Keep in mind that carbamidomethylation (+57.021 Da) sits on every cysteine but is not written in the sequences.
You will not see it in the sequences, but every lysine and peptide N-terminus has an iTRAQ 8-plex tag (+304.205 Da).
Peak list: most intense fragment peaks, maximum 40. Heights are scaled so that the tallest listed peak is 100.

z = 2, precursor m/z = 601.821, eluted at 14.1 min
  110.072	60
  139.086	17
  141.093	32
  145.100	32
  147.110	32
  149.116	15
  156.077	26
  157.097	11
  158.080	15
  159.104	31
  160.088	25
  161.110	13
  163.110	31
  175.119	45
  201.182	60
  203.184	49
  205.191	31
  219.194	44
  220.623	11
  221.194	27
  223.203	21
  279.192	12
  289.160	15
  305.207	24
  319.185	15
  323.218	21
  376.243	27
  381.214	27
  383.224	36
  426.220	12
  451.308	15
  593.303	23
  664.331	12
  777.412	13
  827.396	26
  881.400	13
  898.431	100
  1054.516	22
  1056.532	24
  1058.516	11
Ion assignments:
175.119  y(1) +R
289.160  y(2) +N
426.220  y(3) +H
827.396  y(6) +CQL
376.243  b(1) +A
664.331  b(3) +CQ
777.412  b(4) +L
593.303  p-17^2
110.072  Imm-H
305.207  tag ion
Putative peptide: ACQLHNR
P(correct): 0.95
Runners-up: none
Monoisotopic mass: 1201.6293 Da
Cleavages seen: 5 of 6
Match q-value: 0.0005
Precursor neutral mass: 1201.627 Da
Specificity: one end was not made by the enzyme
Order not shown by the fragments: C2-Q3

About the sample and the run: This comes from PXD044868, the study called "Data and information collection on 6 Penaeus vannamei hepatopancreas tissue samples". The sample originates from Penaeus vannamei. Sample conditions: material: hepatopancreas; treatment: white spot syndrome virus infection; time: 12 h post infection. enzyme=trypsin. These spectra were measured on Q Exactive HF.